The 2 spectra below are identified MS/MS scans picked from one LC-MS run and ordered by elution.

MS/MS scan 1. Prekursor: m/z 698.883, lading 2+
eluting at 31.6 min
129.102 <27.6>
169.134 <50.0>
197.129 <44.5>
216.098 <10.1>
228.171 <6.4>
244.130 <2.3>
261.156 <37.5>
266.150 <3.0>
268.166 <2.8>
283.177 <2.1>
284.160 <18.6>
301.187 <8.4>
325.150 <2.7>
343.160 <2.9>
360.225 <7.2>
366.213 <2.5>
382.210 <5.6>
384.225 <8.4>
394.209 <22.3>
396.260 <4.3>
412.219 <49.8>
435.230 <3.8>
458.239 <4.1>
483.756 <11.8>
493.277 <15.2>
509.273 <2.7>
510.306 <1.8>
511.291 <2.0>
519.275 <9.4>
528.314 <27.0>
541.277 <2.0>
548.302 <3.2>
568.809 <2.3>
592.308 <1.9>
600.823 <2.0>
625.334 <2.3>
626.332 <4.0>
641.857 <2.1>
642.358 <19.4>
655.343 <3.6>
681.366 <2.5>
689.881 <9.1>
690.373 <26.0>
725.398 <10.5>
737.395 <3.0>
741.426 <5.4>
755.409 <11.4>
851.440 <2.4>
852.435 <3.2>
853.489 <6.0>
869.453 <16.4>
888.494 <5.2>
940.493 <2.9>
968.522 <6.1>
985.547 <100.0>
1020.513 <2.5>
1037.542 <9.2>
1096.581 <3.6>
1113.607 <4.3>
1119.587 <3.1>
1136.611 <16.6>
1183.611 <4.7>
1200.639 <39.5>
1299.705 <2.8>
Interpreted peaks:
| m/z | ion |
|---|---|
| 261.156 | y2 |
| 360.225 | y3 |
| 528.314 | y5 |
| 642.358 | y6 |
| 741.426 | y7 |
| 888.494 | y8 |
| 985.547 | y9 |
| 493.277 | y9++ |
| 1113.607 | y10 |
| 1200.639 | y11 |
| 600.823 | y11++ |
| 1299.705 | y12 |
| 197.129 | b2 |
| 284.160 | b3 |
| 412.219 | b4 |
| 509.273 | b5 |
| 755.409 | b7 |
| 869.453 | b8 |
| 1037.542 | b10 |
| 1136.611 | b11 |
| 244.130 | y2-NH3 |
| 511.291 | y5-NH3 |
| 625.334 | y6-NH3 |
| 968.522 | y9-NH3 |
| 1096.581 | y10-NH3 |
| 1183.611 | y11-NH3 |
| 592.308 | y11-NH3++ |
| 266.150 | b3-H2O |
| 394.209 | b4-H2O |
| 737.395 | b7-H2O |
| 851.440 | b8-H2O |
| 1020.513 | b10-NH3 |
| 1119.587 | b11-NH3 |
| 169.134 | a2 |
| 384.225 | a4 |
| 689.881 | precursor-H2O++ |
| 690.373 | precursor-NH3++ |
| 216.098 | int. SQ |
| 228.171 | int. VK |
| 268.166 | int. PAV |
| 382.210 | int. VNPA |
| 396.260 | int. PAVK |
| 458.239 | int. PFVN |
| 626.332 | int. PFVNPA |
Proposed sequence: PVSQPFVNPAVKN
Reliability: 99%
Alternatives: none found
Modified residues: none

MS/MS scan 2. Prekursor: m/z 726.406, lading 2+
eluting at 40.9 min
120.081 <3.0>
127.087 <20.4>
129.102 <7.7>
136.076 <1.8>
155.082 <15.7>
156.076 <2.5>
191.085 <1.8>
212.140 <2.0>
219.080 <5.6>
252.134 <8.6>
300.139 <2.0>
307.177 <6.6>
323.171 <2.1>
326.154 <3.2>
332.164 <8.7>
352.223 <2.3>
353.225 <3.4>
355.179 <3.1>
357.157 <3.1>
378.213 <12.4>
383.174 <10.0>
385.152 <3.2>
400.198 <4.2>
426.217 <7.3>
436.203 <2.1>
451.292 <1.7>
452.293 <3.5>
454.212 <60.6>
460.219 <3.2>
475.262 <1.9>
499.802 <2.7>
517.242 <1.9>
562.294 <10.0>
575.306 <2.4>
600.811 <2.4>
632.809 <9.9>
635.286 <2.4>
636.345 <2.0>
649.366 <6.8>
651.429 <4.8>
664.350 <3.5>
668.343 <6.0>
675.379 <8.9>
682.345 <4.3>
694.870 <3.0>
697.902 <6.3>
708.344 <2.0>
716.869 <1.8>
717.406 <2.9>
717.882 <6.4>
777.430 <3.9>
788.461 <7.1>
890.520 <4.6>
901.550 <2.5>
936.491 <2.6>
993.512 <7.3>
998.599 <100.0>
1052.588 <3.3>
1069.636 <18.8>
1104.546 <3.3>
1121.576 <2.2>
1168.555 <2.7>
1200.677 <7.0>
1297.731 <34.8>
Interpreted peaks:
| m/z | ion |
|---|---|
| 475.262 | y4 |
| 562.294 | y5 |
| 675.379 | y6 |
| 788.461 | y7 |
| 901.550 | y8 |
| 998.599 | y9 |
| 499.802 | y9++ |
| 1069.636 | y10 |
| 1200.677 | y11 |
| 1297.731 | y12 |
| 649.366 | y12++ |
| 155.082 | b2 |
| 252.134 | b3 |
| 383.174 | b4 |
| 454.212 | b5 |
| 664.350 | b7 |
| 777.430 | b8 |
| 890.520 | b9 |
| 436.203 | b5-H2O |
| 127.087 | a2 |
| 355.179 | a4 |
| 426.217 | a5 |
| 717.406 | precursor-H2O++ |
| 300.139 | int. PMA |
| 326.154 | int. PPM |
Proposed sequence: GPPMAPIIISQRTA
Reliability: 99%
Alternatives: none found
Modified residues: none

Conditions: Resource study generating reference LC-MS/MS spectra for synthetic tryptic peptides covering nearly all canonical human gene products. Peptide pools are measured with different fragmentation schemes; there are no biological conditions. Sample details: run type: standard. MS/MS fragmentation: HCD. Material: synthetic peptides.